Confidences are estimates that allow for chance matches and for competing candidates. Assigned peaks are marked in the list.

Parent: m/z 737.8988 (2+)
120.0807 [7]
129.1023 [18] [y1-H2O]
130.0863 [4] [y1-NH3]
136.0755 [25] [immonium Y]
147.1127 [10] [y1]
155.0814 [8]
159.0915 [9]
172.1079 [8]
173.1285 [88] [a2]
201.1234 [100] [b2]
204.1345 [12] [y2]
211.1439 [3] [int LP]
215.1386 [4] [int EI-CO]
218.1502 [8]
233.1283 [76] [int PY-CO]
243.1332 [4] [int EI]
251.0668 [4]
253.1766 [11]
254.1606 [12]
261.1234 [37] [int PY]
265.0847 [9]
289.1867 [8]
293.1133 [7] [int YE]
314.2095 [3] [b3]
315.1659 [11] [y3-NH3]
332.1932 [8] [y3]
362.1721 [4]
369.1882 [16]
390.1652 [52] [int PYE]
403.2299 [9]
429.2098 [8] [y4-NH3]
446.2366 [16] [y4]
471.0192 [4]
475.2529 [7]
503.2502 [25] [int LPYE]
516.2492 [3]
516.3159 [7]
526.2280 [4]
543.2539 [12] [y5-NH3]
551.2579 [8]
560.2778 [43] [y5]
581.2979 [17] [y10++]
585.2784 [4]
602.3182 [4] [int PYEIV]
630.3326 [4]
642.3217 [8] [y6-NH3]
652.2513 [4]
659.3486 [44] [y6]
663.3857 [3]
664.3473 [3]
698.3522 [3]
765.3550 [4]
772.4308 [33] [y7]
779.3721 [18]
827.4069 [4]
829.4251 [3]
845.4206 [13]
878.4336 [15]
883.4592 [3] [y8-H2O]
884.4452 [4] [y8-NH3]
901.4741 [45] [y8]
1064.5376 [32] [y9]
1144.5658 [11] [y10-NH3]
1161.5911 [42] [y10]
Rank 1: SLLPYEIVNNQGK
Confidence: 99%
Calculated mass: 1473.7827 Da
Bonds covered: 11 of 12
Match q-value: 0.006
From protein: Endoplasmic reticulum chaperone BIP (PF3D7_0917900, Q8I2X4)
Organism: Plasmodium falciparum
Residues whose order the peaks leave open: S1-L2

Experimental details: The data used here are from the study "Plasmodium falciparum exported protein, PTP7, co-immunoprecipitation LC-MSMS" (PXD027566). The sample is from Plasmodium falciparum 3D7. Experimental condition: material: infected red blood cells, mid-trophozoite stage; genotype: PTP7-GFP endogenous tag; treatment: GFP-Trap pull-down of PTP7-GFP; time: mid-trophozoite stage; medium: RPMI 1640 with human serum and AlbuMAX II, human red blood cells; extract: co-immunoprecipitation eluate (GFP-Trap). Digestion enzyme: trypsin. Measurements were performed with Q Exactive HF as the instrument.